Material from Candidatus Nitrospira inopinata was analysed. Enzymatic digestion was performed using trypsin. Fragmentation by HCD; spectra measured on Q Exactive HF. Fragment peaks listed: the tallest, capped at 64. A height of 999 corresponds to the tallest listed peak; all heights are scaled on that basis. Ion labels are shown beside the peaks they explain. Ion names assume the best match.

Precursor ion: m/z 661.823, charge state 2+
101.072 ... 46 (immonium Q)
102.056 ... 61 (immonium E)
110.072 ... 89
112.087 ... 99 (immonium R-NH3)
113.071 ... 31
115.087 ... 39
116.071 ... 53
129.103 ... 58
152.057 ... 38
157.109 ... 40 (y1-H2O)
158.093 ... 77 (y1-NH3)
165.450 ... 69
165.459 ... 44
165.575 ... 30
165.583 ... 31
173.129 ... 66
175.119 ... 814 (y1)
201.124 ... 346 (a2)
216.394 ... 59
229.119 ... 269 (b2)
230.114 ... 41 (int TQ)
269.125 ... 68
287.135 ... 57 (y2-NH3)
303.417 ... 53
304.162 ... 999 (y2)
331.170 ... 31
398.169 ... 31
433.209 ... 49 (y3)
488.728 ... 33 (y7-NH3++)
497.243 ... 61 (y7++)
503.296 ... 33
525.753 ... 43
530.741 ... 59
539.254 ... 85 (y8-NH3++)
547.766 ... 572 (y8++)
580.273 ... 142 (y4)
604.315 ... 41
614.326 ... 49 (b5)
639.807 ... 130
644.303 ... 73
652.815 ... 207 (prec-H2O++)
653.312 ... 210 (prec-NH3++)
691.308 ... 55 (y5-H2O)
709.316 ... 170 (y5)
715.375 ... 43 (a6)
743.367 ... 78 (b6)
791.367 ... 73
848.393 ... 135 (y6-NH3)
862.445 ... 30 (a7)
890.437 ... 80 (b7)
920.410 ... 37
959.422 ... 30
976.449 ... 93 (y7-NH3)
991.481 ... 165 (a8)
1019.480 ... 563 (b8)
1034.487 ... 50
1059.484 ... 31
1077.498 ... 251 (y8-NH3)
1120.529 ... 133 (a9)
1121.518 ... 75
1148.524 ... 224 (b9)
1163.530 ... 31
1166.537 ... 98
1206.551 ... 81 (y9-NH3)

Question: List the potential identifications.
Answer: VETQREFEER
ID confidence: 0.99
Close rivals: none

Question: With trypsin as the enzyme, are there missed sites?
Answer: The missed-cleavage count is 1, with no cut after R5.

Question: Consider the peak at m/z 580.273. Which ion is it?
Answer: m/z 580.273 is identified as y4, representing the last 4 residues (FEER), charge 1+.

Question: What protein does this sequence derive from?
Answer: Putative Pyruvate decarboxylase (NITINOP_2195, A0A0S4KTS1), residues 499 to 508.

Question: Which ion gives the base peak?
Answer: Peak at m/z 304.162, assigned y2: the last 2 residues (ER), charge 1+.